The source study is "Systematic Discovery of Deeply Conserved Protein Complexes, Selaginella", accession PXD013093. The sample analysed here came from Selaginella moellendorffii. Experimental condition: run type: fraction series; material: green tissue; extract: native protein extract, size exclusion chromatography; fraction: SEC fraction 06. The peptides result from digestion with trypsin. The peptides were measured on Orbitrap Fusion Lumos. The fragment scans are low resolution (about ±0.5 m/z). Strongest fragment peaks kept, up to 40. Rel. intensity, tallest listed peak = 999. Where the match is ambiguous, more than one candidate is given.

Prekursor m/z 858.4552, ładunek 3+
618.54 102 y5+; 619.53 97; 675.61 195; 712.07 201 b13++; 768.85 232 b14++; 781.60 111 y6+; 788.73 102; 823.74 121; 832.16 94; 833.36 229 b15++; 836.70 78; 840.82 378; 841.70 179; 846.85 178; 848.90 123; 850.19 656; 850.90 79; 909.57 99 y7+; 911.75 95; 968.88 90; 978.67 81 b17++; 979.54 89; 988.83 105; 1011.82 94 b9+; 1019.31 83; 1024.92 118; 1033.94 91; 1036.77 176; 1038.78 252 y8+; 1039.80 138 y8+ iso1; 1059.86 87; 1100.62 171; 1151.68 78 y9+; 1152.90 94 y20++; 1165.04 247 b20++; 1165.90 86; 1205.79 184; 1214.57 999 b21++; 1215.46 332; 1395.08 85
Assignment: IRPDEISSIILGQIEQYDQEVK
Confidence: 0.90
Next best: none
Modified residues: none
Precursor mass error: +2.1 ppm
Matched intensity: 42%
From protein: ATP synthase subunit alpha (atpA, C7B2E9)
Location: 4-25
Taxon: Selaginella moellendorffii
Precursor neutral mass: 2572.344 Da
Termini: one end was not made by the enzyme